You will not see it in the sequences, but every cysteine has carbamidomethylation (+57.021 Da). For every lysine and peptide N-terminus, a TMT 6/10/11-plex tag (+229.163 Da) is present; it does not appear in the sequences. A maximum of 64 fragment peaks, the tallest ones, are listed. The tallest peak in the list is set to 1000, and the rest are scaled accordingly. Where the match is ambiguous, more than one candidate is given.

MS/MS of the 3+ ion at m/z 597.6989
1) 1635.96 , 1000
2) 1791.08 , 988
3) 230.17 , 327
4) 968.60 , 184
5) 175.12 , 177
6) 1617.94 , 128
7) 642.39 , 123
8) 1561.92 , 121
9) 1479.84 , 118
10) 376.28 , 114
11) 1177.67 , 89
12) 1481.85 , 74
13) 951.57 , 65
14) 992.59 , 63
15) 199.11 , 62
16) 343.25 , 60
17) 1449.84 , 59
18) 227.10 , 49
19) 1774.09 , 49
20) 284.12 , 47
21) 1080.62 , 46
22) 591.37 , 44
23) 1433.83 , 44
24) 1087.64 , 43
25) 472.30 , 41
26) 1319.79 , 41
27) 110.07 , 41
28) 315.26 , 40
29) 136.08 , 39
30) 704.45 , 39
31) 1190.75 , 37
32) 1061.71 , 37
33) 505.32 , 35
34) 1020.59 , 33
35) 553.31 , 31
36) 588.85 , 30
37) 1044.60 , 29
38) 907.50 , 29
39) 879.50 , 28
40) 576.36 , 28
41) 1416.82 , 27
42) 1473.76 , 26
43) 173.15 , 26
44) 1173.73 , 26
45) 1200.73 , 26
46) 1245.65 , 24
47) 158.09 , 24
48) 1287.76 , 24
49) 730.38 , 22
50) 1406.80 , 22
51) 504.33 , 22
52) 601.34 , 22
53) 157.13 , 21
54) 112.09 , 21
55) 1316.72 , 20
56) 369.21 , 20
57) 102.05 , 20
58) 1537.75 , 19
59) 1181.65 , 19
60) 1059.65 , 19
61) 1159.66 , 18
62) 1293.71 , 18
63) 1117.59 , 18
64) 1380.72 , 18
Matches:
- LEEEKLSQK, probability 90%
Modified residues: only the fixed ones | Molecular formula: C71[13C]12H142N15[15N]3O24 | Error: -0.5 ppm | Bond coverage: 8 of 8 | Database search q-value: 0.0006 | Protein match: Coatomer subunit beta (COPB1, P53618) | Observed mass: 1790.075 Da | Stretches of unproven order: none
Annotation: {"imm E": 102.05, "cleaved tag": 230.17, "a1": 315.26, "b1": 343.25, "y1": 376.28, "b2": 472.30, "y2": 504.33, "y3": 591.37, "b3": 601.34, "y4": 704.45, "b4": 730.38, "a5": 1059.65, "y5": 1061.71, "b5": 1087.64, "y6-NH3": 1173.73, "y6": 1190.75, "b6": 1200.73, "b7": 1287.76, "y7": 1319.79, "p": 1791.08}

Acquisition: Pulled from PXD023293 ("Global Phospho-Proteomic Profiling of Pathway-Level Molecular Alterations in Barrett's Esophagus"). Derived from Homo sapiens. Sample details: material: esophageal biopsy; multiplexed: Barrett's esophagus, paired adjacent normal and non-Barrett's control biopsies. Digestion: trypsin. The instrument was Q Exactive HF-X. The peak lists were processed by MaxQuant, which moves fragments of known charge to their 1+ m/z.